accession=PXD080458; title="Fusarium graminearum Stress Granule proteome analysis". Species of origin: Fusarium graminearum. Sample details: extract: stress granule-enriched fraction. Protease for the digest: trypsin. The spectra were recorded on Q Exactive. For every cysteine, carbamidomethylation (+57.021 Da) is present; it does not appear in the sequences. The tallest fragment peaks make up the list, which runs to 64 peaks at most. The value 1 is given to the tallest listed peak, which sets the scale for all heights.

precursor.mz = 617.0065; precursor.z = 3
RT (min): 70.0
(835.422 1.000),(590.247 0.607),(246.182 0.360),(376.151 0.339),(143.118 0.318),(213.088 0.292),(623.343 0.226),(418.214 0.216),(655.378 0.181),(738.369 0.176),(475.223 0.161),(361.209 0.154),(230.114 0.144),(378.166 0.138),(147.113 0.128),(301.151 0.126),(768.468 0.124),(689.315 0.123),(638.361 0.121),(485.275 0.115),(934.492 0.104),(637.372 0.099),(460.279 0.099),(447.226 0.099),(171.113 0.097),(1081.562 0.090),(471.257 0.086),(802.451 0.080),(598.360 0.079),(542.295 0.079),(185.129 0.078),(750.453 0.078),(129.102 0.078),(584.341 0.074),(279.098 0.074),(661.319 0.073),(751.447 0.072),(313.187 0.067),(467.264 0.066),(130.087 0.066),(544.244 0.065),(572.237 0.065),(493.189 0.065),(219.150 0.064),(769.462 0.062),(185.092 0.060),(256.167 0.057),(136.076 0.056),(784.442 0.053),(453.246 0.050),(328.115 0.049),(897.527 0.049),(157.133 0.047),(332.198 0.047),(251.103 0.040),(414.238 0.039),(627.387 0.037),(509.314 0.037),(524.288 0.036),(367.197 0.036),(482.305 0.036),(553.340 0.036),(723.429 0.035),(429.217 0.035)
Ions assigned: 147.113 = y1 | 246.182 = y2 | 361.209 = y3 | 460.279 = y4 | 623.343 = y5 | 738.369 = y6 | 835.422 = y7 | 418.214 = y7++ | 934.492 = y8 | 1081.562 = y9 | 171.113 = b2 | 471.257 = b5 | 584.341 = b6 | 655.378 = b7 | 768.468 = b8 | 129.102 = y1-H2O | 130.087 = y1-NH3 | 453.246 = b5-H2O | 637.372 = b7-H2O | 750.453 = b8-H2O | 897.527 = b9-H2O | 143.118 = a2 | 627.387 = a7 | 157.133 = int. AL-CO | 185.092 = int. PD-CO | 185.129 = int. AL | 213.088 = int. PD | 230.114 = int. TQ | 251.103 = int. DY-CO | 256.167 = int. ALA | 279.098 = int. DY | 301.151 = int. TQA | 313.187 = int. QAL | 332.198 = int. AIF | 376.151 = int. PDY | 378.166 = int. DYV | 414.238 = int. ITQA | 475.223 = int. VPDY | 590.247 = int. PDYVD | 689.315 = int. PDYVDV | 136.076 = Imm-Y
Candidates:
* GITQALAIFVPDYVDVK (firm)
Modified residues: none | Elemental formula: C87H137N19O25 | Precursor error: -3.0 ppm | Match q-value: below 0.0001 | Source protein: Mitochondrial acidic protein MAM33 (FUG_LOCUS244940, A0A2H3FM51) | Protein positions: 256-272 | Measured neutral mass: 1847.998 Da